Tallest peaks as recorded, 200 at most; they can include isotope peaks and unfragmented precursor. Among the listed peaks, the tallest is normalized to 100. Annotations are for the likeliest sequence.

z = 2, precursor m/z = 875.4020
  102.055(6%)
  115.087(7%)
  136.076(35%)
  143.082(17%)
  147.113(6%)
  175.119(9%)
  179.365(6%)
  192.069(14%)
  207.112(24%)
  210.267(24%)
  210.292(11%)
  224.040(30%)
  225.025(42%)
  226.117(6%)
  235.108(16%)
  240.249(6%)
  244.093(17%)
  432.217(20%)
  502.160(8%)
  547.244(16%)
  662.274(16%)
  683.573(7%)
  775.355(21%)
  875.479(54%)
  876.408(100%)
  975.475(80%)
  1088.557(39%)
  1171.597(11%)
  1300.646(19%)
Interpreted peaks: 175.119 = y1+, 432.217 = y3+, 547.244 = y4+, 662.274 = y5+, 775.355 = y6+, 975.475 = y8+, 1088.557 = y9+, 143.082 = b2+, 1171.597 = y10-CH4SO+, 1300.646 = y11-CH4SO+, 115.087 = a2+, 244.093 = internal-EN, 102.055 = E immonium
Suggested sequence: AAENEM(+15.99)IVTLDDQER (near certain, 99%)
Chemical formula: C70H116N20O30S
Calculated monoisotopic mass: 1748.7887 Da
Precursor error: +0.4 ppm
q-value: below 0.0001
From protein: Phenylalanine--tRNA ligase beta subunit (pheT, P17922)
Organism: Bacillus subtilis
Neutral mass: 1748.789 Da

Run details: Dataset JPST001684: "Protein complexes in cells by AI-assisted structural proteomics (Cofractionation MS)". Origin (species): Bacillus subtilis subsp. subtilis str. 168. The sample: strain: 168. Proteins were digested with trypsin. MS instrument: Q Exactive.